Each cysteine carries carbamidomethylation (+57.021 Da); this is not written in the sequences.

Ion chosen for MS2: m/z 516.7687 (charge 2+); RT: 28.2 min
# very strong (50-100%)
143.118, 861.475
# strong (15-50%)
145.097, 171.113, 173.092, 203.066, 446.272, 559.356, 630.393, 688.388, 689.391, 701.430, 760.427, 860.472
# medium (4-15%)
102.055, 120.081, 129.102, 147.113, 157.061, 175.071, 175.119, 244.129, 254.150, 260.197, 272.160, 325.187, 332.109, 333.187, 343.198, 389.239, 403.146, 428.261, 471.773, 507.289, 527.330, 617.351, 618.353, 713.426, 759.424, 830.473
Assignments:
ion	m/z
y1	175.119
y3	333.187
y4	446.272
y5	559.356
y6	630.393
y7	701.430
y8	830.473
b2	203.066
b3	332.109
b4	403.146
y4-H2O	428.261
a2	175.071
imm. E	102.055
Ranking:
- SDEAALLSAR: 0.99
Modified residues: none
Formula: C42H73N13O17
Precursor error: -1.8 ppm
Explained intensity: 24%
Backbone bonds with an ion: 7 of 9
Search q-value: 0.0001
Protein: Large ribosomal subunit protein uL4 (rplD, A0A8G2DZF1)
Protein positions: 159-168
Neutral mass: 1031.523 Da
Residues whose order the peaks leave open: S1-D2, S8-A9
Likely co-fragmented peptide: AVTAAVEELK/2 at m/z 515.79, with y1 147.113, b2 171.113, y2 260.197, b3 272.160, b4 343.198, y3 389.239, y5 617.351, y6 688.388, y7 759.424, y8 860.472

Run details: Proteolytic enzyme: trypsin. Spectra were acquired by HCD fragmentation; the instrument was Orbitrap Exploris 480.